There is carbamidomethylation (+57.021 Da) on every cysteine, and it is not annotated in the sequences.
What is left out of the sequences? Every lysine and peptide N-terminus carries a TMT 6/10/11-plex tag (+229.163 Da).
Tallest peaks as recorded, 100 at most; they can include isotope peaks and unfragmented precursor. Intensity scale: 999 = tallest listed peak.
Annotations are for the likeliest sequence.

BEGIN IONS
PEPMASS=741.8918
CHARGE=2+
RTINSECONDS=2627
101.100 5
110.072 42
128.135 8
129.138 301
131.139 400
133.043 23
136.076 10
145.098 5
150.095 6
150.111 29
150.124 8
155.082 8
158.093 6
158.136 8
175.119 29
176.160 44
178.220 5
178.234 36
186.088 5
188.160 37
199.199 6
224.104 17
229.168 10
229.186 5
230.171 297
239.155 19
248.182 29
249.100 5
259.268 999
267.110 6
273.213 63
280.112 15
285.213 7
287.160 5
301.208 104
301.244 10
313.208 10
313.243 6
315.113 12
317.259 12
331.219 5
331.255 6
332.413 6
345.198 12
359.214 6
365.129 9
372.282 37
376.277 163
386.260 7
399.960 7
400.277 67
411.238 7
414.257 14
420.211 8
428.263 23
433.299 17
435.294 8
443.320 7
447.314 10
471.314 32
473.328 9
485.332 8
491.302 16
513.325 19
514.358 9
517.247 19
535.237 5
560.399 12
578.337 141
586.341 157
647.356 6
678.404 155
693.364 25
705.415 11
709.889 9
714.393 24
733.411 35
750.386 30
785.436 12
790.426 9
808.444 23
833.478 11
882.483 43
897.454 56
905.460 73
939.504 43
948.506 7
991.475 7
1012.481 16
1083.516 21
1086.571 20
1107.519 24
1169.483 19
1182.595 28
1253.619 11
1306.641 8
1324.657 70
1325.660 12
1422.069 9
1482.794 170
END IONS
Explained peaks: [(128.135, "reporter"), (129.138, "reporter"), (131.139, "reporter"), (230.171, "tag ion"), (273.213, "a1+"), (301.208, "b1+"), (372.282, "a2+"), (376.277, "y1+"), (400.277, "b2+"), (443.320, "a3+"), (471.314, "b3+"), (491.302, "y2+"), (578.337, "y3+"), (586.341, "b4+"), (693.364, "y4+"), (705.415, "a5+"), (733.411, "b5+"), (750.386, "y5+"), (790.426, "b6+"), (897.454, "y6+"), (905.460, "b7+"), (1012.481, "y7+"), (1083.516, "y8+"), (1107.519, "b9+"), (1182.595, "y9+"), (1482.794, "precursor+")]
Candidate peptides:
1. AVADFGN(deam)SDK (prob. 99%)
Mods: deamidation on N7
Elemental formula: C59[13C]8H105N13[15N]2O22
Calculated mass: 1481.7768 Da
Cleavages seen: 9 of 9
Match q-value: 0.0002
Source protein: Uncharacterized serine protease YyxA (yyxA, P39668)
Location: 172-181
Neutral mass: 1481.769 Da
Order not fixed by the main ion series: none

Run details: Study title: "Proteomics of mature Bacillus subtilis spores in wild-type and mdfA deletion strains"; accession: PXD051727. Origin (species): Bacillus subtilis PY79. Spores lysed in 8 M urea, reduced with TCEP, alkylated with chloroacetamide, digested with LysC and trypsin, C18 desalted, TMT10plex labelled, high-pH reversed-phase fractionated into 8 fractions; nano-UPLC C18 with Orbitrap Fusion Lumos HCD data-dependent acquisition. The protease here was trypsin.